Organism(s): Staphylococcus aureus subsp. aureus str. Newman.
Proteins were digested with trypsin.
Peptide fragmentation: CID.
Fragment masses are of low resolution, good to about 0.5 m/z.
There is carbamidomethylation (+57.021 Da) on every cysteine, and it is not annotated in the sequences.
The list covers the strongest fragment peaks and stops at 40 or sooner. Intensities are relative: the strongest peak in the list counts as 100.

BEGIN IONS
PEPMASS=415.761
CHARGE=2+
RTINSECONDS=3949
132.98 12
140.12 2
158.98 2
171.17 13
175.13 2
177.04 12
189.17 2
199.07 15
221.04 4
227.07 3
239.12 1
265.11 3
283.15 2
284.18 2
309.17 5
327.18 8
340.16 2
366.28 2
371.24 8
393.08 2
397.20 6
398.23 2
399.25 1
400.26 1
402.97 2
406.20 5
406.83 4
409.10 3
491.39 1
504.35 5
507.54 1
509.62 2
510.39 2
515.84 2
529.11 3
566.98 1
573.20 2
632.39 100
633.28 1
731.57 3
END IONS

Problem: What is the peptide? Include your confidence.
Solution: VVGAPFIK (95%)

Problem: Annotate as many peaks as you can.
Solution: 632.39 y6+, 199.07 b2+, 171.17 a2+, 327.18 b4+, 504.35 y4+, 406.20 b5-H2O+, 309.17 b4-H2O+, 406.83 precursor-H2O++, 731.57 y7+, 366.28 y7++, 633.28 y6+ 13C